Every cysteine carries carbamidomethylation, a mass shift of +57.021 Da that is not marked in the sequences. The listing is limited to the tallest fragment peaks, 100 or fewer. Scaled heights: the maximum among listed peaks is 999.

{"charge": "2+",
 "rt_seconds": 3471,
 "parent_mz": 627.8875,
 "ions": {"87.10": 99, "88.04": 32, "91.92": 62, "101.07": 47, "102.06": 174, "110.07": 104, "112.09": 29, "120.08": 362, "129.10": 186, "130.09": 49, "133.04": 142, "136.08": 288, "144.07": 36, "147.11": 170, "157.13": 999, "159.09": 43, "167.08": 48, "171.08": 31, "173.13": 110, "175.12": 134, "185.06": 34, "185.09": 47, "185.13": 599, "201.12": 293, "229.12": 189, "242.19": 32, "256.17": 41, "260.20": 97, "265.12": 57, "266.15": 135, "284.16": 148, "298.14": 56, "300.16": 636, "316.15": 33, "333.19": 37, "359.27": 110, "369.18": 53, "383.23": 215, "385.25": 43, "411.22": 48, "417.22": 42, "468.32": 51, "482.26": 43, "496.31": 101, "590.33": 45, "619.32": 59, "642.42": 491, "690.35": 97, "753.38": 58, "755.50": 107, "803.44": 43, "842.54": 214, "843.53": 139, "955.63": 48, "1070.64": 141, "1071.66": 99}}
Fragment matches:
y(1): 147.11
y(2): 260.20
y(3): 359.27
y(6): 642.42
y(7): 755.50
y(8): 842.54
y(9): 955.63
y(10): 1070.64
b(2): 185.13
b(3): 300.16
y(1)-H2O: 129.10
y(1)-NH3: 130.09
y(2)-H2O: 242.19
b(5)-H2O: 482.26
a(2): 157.13
int(PS-H2O): 167.08
int(LS-CO): 173.13
int(PS): 185.09
int(LS): 201.12
int(LD): 229.12
int(PSV-H2O): 266.15
int(PSV): 284.16
int(DLS-H2O): 298.14
int(DLS): 316.15
int(PSVV): 383.23
int(PSVVL): 496.31
immonium D: 88.04
ID: ALDLSLPSVVLK - 99%
PTMs: none
Precursor mass error: +0.8 ppm
From protein: Tyrosine-protein phosphatase non-receptor type 13 (Ptpn13, Q64512)
Residues: 1926-1937
Species: Mus musculus
Neutral mass: 1253.760 Da

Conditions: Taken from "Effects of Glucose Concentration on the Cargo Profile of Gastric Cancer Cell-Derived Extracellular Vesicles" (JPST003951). Material from Mus musculus was analysed. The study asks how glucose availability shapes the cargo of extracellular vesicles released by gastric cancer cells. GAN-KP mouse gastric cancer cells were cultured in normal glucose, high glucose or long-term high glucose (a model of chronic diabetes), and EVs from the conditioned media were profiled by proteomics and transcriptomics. Experimental condition: strain: GAN-KP gastric cancer cells; material: extracellular vesicles from conditioned medium. Proteolysis was carried out with trypsin. Spectra were acquired on Q Exactive.